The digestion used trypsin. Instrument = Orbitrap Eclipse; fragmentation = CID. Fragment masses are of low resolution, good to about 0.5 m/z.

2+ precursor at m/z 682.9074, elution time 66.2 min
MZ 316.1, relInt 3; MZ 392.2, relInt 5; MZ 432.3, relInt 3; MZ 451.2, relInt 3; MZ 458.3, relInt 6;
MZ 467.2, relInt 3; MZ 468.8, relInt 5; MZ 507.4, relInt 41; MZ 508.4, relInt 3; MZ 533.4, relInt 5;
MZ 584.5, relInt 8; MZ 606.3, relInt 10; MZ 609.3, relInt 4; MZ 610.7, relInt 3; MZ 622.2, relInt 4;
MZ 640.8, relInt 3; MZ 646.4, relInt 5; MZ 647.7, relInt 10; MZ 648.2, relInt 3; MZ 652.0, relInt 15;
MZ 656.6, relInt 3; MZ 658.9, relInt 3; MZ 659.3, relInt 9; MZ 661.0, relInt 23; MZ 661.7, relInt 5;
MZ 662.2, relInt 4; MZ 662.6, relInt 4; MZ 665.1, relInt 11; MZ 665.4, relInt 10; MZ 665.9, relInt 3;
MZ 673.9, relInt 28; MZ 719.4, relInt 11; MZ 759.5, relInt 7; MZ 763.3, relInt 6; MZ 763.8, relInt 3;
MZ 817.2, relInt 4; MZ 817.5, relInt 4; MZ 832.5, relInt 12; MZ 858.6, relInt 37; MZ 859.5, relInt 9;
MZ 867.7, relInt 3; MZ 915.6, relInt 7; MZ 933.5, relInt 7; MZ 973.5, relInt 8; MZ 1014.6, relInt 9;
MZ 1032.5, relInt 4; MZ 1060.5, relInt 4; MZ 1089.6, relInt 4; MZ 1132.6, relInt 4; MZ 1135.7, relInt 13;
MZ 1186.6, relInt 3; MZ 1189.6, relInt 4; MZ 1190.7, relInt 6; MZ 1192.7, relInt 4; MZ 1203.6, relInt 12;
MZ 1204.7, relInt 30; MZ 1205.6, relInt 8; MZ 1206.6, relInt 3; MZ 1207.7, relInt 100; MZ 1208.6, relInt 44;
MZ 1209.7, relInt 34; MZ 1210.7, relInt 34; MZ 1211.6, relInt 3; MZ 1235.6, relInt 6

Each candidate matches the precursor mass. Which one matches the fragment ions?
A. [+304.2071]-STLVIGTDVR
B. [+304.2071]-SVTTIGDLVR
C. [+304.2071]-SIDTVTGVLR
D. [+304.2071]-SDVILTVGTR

Option D.

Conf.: 99%
Annotated peaks: y3-NH3 316.1, b1 392.2, y4 432.3, b2 507.4, b2 isotope 508.4, y5 533.4, b3 606.3, y6 646.4, parent-H2O^2+ 673.9, b4 719.4, y7 759.5, b5 832.5, y8 858.6, y8 isotope 859.5, b6-H2O 915.6, b6 933.5, y9 973.5, b7-H2O 1014.6, b7 1032.5, b8 1089.6, b9 1190.7